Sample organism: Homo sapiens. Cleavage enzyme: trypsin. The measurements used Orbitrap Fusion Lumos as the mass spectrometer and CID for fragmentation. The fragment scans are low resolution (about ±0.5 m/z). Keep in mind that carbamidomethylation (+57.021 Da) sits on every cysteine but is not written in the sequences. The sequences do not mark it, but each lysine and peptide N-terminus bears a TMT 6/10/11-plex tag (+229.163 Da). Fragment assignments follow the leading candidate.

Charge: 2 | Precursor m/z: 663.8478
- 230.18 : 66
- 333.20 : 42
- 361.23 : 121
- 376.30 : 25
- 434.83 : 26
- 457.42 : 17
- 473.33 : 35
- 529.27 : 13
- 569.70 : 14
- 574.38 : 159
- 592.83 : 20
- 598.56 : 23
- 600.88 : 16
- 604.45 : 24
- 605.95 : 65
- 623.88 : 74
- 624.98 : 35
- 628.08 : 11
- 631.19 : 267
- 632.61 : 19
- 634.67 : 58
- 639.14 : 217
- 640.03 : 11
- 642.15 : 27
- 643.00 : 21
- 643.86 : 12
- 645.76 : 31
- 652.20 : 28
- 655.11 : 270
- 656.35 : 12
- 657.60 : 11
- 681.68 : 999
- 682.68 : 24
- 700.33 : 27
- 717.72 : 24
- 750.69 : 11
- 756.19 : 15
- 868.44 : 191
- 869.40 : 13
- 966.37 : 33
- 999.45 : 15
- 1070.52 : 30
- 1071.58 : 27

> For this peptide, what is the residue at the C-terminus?
Lysine [K].

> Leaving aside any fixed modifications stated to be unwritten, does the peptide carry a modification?
Yes, report phosphorylation on S5.

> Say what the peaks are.
prec-H2O++	655.11
y7-H3PO4	868.44
y3	574.38
b1	361.23
a1	333.20
y7	966.37
y5-H3PO4	700.33
y7-H3PO4++	434.83
y1	376.30

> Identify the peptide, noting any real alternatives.
MPAGS[+79.9663]PTK
Certainty: very high, 98%
Runners-up: none close

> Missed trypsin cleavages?
None present.

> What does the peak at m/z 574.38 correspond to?
m/z 574.38 is assigned as y3, that is, the last 3 residues (PTK), charge 1+.